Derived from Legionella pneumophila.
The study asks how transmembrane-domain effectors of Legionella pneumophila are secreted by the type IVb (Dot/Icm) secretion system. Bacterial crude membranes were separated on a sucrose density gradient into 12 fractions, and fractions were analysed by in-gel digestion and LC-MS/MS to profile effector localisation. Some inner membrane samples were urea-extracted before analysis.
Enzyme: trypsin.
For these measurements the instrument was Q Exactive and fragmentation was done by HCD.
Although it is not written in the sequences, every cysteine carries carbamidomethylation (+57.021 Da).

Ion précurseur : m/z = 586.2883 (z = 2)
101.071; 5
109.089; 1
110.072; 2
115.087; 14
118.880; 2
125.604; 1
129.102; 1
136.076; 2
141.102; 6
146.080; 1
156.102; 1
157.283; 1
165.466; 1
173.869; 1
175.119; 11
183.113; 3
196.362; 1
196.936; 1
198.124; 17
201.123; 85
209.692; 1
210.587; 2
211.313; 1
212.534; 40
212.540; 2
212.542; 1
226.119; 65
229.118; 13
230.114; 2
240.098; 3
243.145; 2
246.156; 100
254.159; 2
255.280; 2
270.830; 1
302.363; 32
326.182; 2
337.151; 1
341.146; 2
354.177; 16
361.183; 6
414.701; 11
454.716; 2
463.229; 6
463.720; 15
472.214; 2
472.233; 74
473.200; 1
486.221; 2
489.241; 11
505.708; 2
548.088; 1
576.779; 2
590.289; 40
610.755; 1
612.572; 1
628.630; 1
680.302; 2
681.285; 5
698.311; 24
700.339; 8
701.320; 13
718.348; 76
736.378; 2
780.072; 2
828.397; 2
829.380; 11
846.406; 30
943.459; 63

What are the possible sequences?
DLPQQTQDAR (99%)

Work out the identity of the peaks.
175.119 y1
246.156 y2
361.183 y3
489.241 y4
590.289 y5
718.348 y6
846.406 y7
943.459 y8
472.233 y8^2+
229.118 b2
472.214 y4-17
700.339 y6-18
701.320 y6-17
828.397 y7-18
829.380 y7-17
414.701 y7-18^2+
463.229 y8-18^2+
463.720 y8-17^2+
201.123 a2
198.124 internal PQ-28
226.119 internal PQ
230.114 internal QT
354.177 internal PQQ
473.200 internal QTQD
698.311 internal PQQTQD
101.071 Imm-Q

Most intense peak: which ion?
The m/z 246.156 peak is y2, meaning the last 2 residues (AR), charge 1+.

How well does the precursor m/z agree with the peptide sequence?
The computed m/z is 586.2887; the error is therefore -0.7 ppm.